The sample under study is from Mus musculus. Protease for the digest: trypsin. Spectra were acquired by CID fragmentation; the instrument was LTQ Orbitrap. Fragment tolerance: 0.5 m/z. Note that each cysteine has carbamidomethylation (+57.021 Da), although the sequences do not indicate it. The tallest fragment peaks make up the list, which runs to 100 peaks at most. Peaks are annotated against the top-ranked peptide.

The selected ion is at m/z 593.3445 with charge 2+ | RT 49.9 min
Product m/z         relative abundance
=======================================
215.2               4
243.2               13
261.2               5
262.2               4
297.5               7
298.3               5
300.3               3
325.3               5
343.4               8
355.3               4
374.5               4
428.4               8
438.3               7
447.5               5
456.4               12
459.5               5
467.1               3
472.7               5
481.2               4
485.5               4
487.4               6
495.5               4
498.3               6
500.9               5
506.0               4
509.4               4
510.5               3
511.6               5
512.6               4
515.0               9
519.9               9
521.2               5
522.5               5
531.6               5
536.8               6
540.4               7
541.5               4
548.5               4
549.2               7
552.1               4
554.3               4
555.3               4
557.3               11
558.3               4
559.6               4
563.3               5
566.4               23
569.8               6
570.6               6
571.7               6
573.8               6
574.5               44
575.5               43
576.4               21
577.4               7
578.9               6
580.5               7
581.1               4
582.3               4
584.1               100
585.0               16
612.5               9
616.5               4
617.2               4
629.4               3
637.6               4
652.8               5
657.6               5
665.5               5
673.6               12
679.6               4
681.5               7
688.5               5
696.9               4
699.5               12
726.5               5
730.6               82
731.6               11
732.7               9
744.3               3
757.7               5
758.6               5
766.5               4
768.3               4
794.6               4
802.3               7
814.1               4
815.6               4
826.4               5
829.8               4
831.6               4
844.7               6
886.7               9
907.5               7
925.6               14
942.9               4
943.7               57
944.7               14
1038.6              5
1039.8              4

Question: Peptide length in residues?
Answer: The peptide has 12 residues.

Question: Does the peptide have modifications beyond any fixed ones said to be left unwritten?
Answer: None.

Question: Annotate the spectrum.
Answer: y2 +NK = 261.2; y4 +LI = 487.4; y5 +S = 574.5; y6 +V = 673.6; y7 +G = 730.6; y9 +GV = 886.7; y10 +G = 943.7; b2 +LE = 243.2; b3 +G = 300.3; b5 +GV = 456.4; b7 +GV = 612.5; b8 +S = 699.5; b10 +LI = 925.6; b5-H2O = 438.3; b8-H2O = 681.5; b9-H2O = 794.6; a2 = 215.2; a5 = 428.4; precursor-H2O 2+ = 584.1; y7 isotope = 731.6; y10 isotope = 944.7

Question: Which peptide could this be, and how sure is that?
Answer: LEGGVGVSLINK - 0.99

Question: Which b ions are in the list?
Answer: b2, b3, b5, b7, b8 and b10.

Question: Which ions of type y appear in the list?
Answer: y2, y4, y5, y6, y7, y9 and y10.